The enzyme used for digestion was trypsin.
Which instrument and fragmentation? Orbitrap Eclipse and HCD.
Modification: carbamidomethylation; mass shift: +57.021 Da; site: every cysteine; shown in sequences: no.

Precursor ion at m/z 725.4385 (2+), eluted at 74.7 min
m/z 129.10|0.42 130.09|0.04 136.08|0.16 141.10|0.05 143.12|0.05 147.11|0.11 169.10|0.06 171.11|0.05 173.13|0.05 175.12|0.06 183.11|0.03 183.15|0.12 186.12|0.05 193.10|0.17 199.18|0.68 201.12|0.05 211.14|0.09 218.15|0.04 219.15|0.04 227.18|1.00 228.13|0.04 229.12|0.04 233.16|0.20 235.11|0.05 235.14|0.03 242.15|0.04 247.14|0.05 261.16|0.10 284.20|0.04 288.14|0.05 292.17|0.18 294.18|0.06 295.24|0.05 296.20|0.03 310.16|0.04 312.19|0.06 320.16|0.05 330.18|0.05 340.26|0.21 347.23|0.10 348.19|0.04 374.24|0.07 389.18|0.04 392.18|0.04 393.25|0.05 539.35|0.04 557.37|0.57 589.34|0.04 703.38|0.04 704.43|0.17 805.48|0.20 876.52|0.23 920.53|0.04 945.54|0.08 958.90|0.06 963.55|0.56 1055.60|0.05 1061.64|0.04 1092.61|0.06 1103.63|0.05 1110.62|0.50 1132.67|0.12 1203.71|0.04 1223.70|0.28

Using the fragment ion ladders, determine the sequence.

The precursor m/z of 725.4385 at charge 2+ translates to a neutral mass of 1448.862 Da.

Series: y; read from: C-terminus; start: water plus a proton (19.018):
y1 147.11: +128.09 = K
y3 347.23: +200.12 = possibly L/I + S, or T + V
y5 557.37: +210.14 = possibly L/I + P
y6 704.43: +147.06 = F
y7 805.48: +101.05 = T
y8 876.52: +71.04 = A
y9 963.55: +87.03 = S
y10 1110.62: +147.07 = F
y11 1223.70: +113.08 = L/I
MH+ - last y ion: 226.17 = maybe L/I + L/I

Reading from the N-terminal end, the b series starts at a proton (1.007):
b2 227.18: +226.17 = maybe L/I + L/I
b3 340.26: +113.08 = L/I

That gives [226.17 Da]LFSATF[210.14 Da][200.12 Da]K; these steps do not settle the rest. Any L could be I.

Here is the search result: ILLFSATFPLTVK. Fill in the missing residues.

226.17 Da is IL, whose residues add up to 226.168.
210.14 Da is PL, whose residues add up to 210.137.
200.12 Da is TV, whose residues add up to 200.116.
Peptide mass: 1448.864 Da (calculated).

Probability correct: 0.99
Labelled peaks: y1-H2O+ 129.10 | y1-NH3+ 130.09 | y1+ 147.11 | internal TV-CO 173.13 | internal TV-H2O 183.11 | internal PL-CO 183.15 | a2+ 199.18 | internal TV 201.12 | internal PL 211.14 | b2+ 227.18 | internal LF-CO 233.16 | internal FS 235.11 | internal LF 261.16 | internal PLT-H2O 294.18 | internal PLT 312.19 | internal ATF 320.16 | internal LFS-H2O 330.18 | b3+ 340.26 | y3+ 347.23 | internal LFS 348.19 | internal LLF 374.24 | y5-H2O+ 539.35 | y5+ 557.37 | y6+ 704.43 | y7+ 805.48 | y8+ 876.52 | y9-H2O+ 945.54 | y9+ 963.55 | y10-H2O+ 1092.61 | y10+ 1110.62 | y11+ 1223.70